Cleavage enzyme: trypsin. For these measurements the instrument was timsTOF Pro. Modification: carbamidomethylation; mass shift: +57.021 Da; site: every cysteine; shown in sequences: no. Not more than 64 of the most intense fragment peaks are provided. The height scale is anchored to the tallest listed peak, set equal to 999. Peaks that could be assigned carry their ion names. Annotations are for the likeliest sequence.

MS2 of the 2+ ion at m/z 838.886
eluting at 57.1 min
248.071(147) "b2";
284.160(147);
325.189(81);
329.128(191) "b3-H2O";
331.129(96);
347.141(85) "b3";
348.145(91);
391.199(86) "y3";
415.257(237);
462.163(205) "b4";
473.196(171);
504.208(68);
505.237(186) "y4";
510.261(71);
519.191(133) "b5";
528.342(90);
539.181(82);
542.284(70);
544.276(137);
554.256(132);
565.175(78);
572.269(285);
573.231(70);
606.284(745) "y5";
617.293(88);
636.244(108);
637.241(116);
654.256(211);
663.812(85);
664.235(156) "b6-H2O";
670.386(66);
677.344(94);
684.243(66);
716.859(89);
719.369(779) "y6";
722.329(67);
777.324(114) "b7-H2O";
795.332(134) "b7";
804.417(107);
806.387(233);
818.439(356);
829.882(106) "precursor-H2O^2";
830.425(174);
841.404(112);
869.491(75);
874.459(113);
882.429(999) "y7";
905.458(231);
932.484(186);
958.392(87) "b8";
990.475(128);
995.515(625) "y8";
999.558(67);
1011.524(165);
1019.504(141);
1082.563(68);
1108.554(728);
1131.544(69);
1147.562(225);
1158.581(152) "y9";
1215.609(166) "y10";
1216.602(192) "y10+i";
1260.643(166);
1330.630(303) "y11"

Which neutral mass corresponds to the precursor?
It comes to 1675.757 Da, via (m/z − 1.00728) × 2.

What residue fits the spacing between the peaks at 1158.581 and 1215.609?
Taking the difference yields 57.028, in agreement with glycine (G), residue mass 57.021.

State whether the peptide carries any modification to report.
No reportable modification.

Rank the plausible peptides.
CSVDGYLYLTNTDR
Chance of being right: 99%

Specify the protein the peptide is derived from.
Uncharacterized protein (EDS130_LOCUS10387, A0A814AKT4, Adineta ricciae), residues 210 to 223 (shared; other genes: 1).

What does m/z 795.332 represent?
m/z 795.332 is identified as b7, representing the first 7 residues (CSVDGYL), charge 1+.

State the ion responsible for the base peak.
The ion at m/z 882.429 is y7, corresponding to the last 7 residues (YLTNTDR), charge 1+.